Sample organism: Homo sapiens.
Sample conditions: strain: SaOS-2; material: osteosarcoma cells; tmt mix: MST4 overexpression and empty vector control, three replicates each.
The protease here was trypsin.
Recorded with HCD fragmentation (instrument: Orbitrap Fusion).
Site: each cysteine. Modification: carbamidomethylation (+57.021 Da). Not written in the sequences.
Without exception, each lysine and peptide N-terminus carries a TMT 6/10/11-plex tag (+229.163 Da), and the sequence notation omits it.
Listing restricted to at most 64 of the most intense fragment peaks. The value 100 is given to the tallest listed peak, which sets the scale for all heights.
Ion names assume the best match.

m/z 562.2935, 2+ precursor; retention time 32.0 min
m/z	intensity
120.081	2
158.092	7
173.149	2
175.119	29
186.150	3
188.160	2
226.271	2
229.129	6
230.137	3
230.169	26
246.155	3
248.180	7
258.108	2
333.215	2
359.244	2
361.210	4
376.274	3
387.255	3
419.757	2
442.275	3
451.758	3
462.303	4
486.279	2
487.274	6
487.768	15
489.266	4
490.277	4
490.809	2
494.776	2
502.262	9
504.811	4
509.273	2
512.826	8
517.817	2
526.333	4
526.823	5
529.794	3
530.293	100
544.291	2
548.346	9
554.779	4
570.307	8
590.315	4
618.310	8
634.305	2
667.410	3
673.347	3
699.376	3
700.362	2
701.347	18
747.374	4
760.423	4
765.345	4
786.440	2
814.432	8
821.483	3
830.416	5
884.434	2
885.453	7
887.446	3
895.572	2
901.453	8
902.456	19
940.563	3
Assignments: y1 +R at 175.119, y2 +A at 246.155, b1 +M at 361.210, b2 +Q at 489.266, b3 +E at 618.310, b4 +M[Oxidation] at 765.345, y1-NH3 at 158.092, y2-NH3 at 229.129, y4-CH4SO at 442.275, y6-CH4SO at 699.376, b4-CH4SO at 701.347, b5-CH4SO at 814.432, a1 at 333.215, a3 at 590.315, p-CH4SO(2+) at 530.293, tag ion at 230.169
Interpretation: MQEM[Oxidation]IAR
Reliability: 85%
Next best: M[Oxidation]QEMIAR, 15%
Localization is not certain.
Mods: oxidation on M4
Elemental formula: C43[13C]4H83N12[15N]O14S2
Error: -0.4 ppm
Bonds covered: 6 of 6
Species: Homo sapiens
Residues the ladder does not order: none